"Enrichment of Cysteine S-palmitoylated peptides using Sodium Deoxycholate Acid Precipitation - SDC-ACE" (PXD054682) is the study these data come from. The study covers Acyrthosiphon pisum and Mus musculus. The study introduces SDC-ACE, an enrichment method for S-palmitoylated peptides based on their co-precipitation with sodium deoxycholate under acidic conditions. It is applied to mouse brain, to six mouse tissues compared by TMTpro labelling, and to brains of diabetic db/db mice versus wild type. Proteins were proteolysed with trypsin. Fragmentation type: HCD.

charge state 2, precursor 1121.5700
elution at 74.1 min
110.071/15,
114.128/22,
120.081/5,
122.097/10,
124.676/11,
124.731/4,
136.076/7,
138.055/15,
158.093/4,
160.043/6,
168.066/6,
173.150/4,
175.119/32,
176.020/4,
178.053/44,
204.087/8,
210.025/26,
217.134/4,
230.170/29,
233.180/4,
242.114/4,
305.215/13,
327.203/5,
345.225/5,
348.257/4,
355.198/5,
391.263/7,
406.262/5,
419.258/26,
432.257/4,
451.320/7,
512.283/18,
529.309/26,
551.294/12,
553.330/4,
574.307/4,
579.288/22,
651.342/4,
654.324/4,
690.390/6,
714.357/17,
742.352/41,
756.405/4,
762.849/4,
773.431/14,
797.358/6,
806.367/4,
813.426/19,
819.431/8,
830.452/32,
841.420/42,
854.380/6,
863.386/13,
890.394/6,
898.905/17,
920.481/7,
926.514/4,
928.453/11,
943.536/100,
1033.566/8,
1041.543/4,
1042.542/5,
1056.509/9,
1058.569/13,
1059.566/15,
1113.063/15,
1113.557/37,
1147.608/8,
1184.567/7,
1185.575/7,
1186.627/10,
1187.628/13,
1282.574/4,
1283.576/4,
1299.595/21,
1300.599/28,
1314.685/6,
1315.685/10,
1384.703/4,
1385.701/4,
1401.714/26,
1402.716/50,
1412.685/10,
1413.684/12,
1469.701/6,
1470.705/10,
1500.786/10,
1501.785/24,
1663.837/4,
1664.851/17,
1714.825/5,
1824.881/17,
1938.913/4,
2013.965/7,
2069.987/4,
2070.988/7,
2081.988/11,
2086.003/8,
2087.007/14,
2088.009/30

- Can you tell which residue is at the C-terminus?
  It is arginine (R).

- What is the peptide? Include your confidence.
  [TMTpro]-NC[Carbamidomethyl]YVSQQDLGPFPSGIR - near certain

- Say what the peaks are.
  943.536  y9
841.420  b4
742.352  b3
1113.557  precursor-NH3++ isotope
830.452  y8
175.119  y1
1300.599  b8 isotope
419.258  b1
529.309  y5
1401.714  y13
579.288  b2
1299.595  b8
813.426  y8-NH3
512.283  y5-NH3
714.357  a3
1059.566  y10 isotope
1113.063  precursor-NH3++
773.431  y7
305.215  intact tag
1058.569  y10
1187.628  y11 isotope
1413.684  b9 isotope
551.294  a2
928.453  b5
1470.705  b10 isotope
1500.786  y14
1186.627  y11
1412.685  b9
1056.509  b6
391.263  a1
1185.575  b7 isotope
136.076  imm. Y
1184.567  b7
1469.701  b10
1314.685  y12
345.225  y3
355.198  internal PSGI
1042.542  y10-NH3 isotope
120.081  imm. F
1041.543  y10-NH3
756.405  y7-NH3
242.114  internal PSG
926.514  y9-NH3
1663.837  y15
432.257  y4
1283.576  b8-NH3 isotope
158.093  y1-NH3
1282.574  b8-NH3

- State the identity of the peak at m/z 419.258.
  m/z 419.258 is b1: the first residue (N), charge 1+.

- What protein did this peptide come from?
  Sphingomyelin phosphodiesterase 2 (Smpd2, O70572, Mus musculus), residues 220 to 236.